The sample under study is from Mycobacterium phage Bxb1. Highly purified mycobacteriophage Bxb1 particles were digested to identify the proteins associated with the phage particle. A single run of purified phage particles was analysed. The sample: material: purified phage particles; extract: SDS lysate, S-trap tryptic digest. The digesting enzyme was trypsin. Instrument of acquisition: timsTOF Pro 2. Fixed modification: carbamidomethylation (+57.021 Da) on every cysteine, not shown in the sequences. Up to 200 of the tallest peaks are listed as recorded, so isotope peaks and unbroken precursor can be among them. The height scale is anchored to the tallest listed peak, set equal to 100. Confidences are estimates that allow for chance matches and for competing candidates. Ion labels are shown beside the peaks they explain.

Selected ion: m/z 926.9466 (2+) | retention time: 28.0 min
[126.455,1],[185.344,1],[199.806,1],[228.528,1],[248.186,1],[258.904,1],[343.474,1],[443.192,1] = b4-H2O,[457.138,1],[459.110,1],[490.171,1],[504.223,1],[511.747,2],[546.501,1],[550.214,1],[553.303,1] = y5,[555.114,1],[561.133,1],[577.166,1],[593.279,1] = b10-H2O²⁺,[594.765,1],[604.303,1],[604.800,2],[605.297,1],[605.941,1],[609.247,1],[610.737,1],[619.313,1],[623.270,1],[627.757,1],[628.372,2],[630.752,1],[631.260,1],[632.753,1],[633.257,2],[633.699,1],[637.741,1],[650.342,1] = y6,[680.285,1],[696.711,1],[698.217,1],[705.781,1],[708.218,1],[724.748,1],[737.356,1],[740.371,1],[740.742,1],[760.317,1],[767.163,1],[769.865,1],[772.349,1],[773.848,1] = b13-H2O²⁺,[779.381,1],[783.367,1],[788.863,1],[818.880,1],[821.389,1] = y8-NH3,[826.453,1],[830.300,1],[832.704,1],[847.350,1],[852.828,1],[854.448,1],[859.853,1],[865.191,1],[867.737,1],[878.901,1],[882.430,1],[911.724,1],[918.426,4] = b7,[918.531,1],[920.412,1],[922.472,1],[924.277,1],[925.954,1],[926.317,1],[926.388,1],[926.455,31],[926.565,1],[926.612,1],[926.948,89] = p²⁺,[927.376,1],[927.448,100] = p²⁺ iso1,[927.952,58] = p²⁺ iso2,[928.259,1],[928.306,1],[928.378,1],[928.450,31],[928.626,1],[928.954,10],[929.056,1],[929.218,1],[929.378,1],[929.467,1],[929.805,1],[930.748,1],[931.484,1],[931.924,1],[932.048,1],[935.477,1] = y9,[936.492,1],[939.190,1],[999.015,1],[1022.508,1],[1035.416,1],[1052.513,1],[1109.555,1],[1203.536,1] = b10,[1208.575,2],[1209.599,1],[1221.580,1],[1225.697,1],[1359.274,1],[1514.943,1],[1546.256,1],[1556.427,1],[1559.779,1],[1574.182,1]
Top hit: METVWRDPSTPTYAAK (60%)
Neutral mass: 1851.879 Da